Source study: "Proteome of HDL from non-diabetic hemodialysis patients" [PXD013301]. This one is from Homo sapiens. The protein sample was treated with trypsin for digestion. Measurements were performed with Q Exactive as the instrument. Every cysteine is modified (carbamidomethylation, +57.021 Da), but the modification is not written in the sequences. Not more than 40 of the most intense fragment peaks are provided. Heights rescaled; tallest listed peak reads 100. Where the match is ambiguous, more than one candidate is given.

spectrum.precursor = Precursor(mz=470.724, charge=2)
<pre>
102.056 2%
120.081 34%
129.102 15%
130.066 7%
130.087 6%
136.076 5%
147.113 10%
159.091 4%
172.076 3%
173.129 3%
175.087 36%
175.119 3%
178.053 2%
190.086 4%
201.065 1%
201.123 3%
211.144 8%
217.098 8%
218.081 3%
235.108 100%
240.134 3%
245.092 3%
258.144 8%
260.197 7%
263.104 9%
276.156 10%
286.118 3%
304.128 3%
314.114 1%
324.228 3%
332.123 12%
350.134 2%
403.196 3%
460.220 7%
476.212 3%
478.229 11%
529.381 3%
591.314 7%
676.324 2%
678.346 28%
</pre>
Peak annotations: 102.056 (immonium E) | 120.081 (immonium F) | 129.102 (y1-H2O) | 130.087 (y1-NH3) | 147.113 (y1) | 159.091 (immonium W) | 173.129 (internal SL-CO) | 201.123 (internal SL) | 235.108 (a2) | 245.092 (b2-H2O) | 258.144 (y2-H2O) | 263.104 (b2) | 276.156 (y2) | 332.123 (b3-H2O) | 350.134 (b3) | 403.196 (internal SLW[Oxidation]) | 460.220 (y3-H2O) | 478.229 (y3) | 591.314 (y4) | 678.346 (y5)
Likeliest peptide: DFSLW[Oxidation]EK
Certainty: fairly high, 90%
Modified residues: oxidation on W5; Chemical formula: C44H61N9O14; Calculated monoisotopic mass: 939.4338 Da; Intensity explained: 72%; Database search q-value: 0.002; From protein: Apolipoprotein B-100 (APOB, P04114); Protein positions: 3149-3155; Protein's organism: Homo sapiens; Measured neutral mass: 939.433 Da